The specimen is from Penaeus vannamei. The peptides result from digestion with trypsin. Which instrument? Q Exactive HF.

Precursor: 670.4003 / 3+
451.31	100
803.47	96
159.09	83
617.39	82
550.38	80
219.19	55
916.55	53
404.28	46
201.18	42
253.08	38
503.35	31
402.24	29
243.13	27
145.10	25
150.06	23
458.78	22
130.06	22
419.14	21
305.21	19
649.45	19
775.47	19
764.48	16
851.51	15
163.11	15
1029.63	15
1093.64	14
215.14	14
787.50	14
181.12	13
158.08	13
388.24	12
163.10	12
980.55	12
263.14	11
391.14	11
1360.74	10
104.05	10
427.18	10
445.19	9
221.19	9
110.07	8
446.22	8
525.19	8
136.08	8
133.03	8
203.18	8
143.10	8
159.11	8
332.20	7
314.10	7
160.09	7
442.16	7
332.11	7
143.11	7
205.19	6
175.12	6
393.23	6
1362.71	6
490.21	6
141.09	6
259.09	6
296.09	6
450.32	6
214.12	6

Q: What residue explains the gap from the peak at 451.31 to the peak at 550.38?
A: A gap of 99.07 fits valine (V), residue mass 99.07.

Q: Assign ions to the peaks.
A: [(451.31, "y(1)"), (550.38, "y(2)"), (649.45, "y(3)"), (764.48, "y(4)"), (851.51, "y(5)"), (980.55, "y(6)"), (1093.64, "y(7)"), (404.28, "b(1)"), (503.35, "b(2)"), (617.39, "b(3)"), (803.47, "b(4)"), (916.55, "b(5)"), (1029.63, "b(6)"), (1360.74, "b(9)"), (775.47, "a(4)"), (214.12, "internal VN"), (215.14, "internal LE-CO"), (243.13, "internal LE"), (314.10, "internal ESD-H2O"), (332.11, "internal ESD"), (445.19, "internal LESD"), (159.09, "imm(W)"), (305.21, "cleaved tag")]

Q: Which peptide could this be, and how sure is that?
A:
* [+304.2054]-VVNWILESDVVK[+304.2054], near certain

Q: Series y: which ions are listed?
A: y1, y2, y3, y4, y5, y6 and y7.

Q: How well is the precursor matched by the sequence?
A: Compared with the calculated m/z (670.4012), the error amounts to -1.4 ppm.